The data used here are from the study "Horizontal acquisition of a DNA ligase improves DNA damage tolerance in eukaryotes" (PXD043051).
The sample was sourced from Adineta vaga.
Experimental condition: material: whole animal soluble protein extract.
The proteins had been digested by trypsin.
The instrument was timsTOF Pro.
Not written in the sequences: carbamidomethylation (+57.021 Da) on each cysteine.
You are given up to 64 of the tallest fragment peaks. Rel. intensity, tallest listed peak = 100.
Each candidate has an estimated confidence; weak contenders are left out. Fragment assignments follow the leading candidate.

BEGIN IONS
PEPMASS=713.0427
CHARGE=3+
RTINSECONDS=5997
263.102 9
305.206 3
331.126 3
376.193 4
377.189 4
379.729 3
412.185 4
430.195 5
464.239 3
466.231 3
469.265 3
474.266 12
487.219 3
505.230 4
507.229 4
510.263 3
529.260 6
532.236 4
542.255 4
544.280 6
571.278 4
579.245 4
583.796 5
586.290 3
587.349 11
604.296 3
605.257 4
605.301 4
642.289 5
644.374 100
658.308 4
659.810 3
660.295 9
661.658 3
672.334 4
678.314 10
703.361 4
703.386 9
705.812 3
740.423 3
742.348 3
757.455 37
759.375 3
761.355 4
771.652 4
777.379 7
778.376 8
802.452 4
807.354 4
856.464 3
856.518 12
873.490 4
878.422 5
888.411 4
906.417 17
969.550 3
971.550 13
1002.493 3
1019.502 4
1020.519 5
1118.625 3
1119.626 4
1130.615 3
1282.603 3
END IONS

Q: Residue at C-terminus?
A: Arginine (R)

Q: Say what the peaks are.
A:
474.266,y4
587.349,y5 +I
644.374,y6 +G
757.455,y7 +L
856.518,y8 +V
971.550,y9 +D
1118.625,y10 +F
579.245,b5
678.314,b6 +V
777.379,b7 +V
906.417,b8 +E
1019.502,b9 +I
740.423,y7-17
660.295,b6-18
759.375,b7-18
888.411,b8-18
1002.493,b9-17
878.422,a8
263.102,internal-FD
331.126,internal-TND
430.195,internal-TNDV
505.230,internal-EIFD
1119.626,y10 13C

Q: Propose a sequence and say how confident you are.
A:
- TFTNDVVEIFDVLGIEAVR: 99%

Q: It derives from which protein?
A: DNA-directed RNA polymerase subunit (EDS130_LOCUS40686, A0A815QXZ0, Adineta ricciae), residues 1979 to 1997; the same sequence is also encoded elsewhere (other genes: 6).

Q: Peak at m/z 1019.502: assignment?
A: What appears at m/z 1019.502 is b9, namely the first 9 residues (TFTNDVVEI), charge 1+.